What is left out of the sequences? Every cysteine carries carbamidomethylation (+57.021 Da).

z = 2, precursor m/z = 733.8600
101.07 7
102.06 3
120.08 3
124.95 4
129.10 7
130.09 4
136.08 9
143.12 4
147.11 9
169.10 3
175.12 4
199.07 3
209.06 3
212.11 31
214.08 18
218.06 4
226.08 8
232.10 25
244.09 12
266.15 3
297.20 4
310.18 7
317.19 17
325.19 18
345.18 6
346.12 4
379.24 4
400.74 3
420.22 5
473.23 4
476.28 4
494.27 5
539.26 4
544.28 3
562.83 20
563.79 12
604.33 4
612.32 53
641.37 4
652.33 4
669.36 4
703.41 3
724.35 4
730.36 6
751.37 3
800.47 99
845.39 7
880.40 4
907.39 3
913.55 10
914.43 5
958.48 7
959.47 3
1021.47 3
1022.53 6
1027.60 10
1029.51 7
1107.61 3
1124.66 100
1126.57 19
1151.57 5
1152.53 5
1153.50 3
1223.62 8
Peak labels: a1 102.06, y1-18 129.10, y1-17 130.09, Y immonium 136.08, y1 147.11, b2-18 226.08, b2 244.09, internal-PPA 266.15, y2 310.18, internal-PPAI 379.24, internal-PPAID 494.27, y4 544.28, y9^2 563.79, y10^2 612.32, y5 730.36, y6 845.39, y7 958.48, y8 1029.51, y9 1126.57, y10 1223.62
Match: ENPPAIDWAYYK - 99%
Modified residues: none | Calculated mass: 1465.6878 Da | Precursor mass error: +12.0 ppm | Intensity explained: 28% | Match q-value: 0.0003 | Organism: Homo sapiens | Measured neutral mass: 1465.705 Da | Cleavage: one end was not made by the enzyme | Stretches of unproven order: E1-N2, A9-Y10

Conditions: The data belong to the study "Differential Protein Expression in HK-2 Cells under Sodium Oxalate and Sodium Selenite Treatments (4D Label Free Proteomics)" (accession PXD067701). organism=Homo sapiens. Conditions of this sample: strain: HK-2; material: cells. The protease used was trypsin. Fragmentation: HCD; instrument: Q Exactive.